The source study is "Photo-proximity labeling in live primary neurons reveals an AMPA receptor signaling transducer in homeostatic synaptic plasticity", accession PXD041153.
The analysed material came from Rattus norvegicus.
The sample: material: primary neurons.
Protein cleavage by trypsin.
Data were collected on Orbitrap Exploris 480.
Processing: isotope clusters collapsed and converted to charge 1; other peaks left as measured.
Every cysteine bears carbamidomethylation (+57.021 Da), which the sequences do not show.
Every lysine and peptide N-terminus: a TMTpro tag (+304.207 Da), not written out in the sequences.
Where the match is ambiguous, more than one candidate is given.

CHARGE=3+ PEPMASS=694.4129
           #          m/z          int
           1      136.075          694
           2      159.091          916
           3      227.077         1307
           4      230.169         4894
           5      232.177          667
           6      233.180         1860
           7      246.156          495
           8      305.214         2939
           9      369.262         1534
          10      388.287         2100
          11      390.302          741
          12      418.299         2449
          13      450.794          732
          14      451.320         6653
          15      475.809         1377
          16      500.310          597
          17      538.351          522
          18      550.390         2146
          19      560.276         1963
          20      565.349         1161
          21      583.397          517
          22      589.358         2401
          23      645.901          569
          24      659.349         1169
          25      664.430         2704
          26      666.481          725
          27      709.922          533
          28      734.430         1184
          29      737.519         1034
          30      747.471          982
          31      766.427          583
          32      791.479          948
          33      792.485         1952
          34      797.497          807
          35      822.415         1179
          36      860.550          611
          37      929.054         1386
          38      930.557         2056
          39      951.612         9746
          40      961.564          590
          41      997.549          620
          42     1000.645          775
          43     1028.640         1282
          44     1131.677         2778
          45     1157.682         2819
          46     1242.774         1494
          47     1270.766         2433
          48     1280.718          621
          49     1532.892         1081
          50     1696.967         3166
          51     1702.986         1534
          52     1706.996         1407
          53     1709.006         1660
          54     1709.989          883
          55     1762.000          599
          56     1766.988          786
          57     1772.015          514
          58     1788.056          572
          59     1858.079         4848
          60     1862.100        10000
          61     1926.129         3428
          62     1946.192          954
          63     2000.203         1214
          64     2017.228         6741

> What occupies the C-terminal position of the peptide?
That is lysine (K).

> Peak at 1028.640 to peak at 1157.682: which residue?
For a gap of 129.042, the match is glutamate (E), with residue mass 129.043.

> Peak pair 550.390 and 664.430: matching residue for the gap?
The spacing of 114.040 matches asparagine (N), whose residue mass is 114.043.

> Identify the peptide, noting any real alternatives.
KYQELM(ox)NVK [0.99]

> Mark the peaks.
m/z 136.08: Y immonium
m/z 305.21: whole tag
m/z 369.26: b1(2+)
m/z 450.79: b2(2+)
m/z 451.32: y1
m/z 550.39: y2
m/z 664.43: y3
m/z 737.52: b1
m/z 747.47: y4-CH4SO
m/z 766.43: b7(2+)
m/z 860.55: y5-CH4SO
m/z 1000.65: a3
m/z 1028.64: b3
m/z 1157.68: b4
m/z 1242.77: a5
m/z 1270.77: b5
m/z 1280.72: y8-CH4SO

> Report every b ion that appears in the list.
b1, b2, b3, b4, b5 and b7.

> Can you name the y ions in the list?
y1, y2 and y3.

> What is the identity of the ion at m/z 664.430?
The ion y3 gives the peak at m/z 664.430; it corresponds to the last 3 residues (NVK), charge 1+.